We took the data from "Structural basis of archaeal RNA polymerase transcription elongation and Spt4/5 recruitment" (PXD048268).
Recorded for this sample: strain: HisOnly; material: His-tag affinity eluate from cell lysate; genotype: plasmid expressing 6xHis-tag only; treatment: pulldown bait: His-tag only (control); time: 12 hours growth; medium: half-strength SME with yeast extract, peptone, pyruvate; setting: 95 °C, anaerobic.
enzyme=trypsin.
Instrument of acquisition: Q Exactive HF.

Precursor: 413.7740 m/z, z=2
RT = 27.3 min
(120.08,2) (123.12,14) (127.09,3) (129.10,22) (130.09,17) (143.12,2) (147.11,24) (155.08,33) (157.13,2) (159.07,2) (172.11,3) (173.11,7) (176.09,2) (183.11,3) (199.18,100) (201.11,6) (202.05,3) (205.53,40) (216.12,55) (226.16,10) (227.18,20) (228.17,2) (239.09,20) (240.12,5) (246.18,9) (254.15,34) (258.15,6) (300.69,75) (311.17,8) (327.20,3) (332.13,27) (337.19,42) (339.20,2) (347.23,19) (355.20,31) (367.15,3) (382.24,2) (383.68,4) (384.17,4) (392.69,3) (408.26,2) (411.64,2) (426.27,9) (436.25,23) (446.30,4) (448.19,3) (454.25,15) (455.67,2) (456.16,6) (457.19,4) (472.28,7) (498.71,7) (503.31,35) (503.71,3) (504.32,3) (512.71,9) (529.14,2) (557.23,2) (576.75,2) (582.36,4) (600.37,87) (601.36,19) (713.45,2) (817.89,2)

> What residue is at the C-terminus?
It is lysine (K).

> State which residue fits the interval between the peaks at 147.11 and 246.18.
gap=99.07; residue=valine (V); residue mass=99.07

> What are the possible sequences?
ILPGVTVK
Certainty: 99%

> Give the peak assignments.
[(127.09, "internal-PG-CO"), (129.10, "y1-H2O"), (130.09, "y1-NH3"), (147.11, "y1"), (155.08, "internal-PG"), (199.18, "a2"), (227.18, "b2"), (228.17, "y2-H2O"), (246.18, "y2"), (254.15, "internal-PGV"), (258.15, "internal-GVT"), (300.69, "y6++"), (347.23, "y3"), (355.20, "internal-PGVT"), (446.30, "y4"), (582.36, "y6-H2O"), (600.37, "y6"), (713.45, "y7")]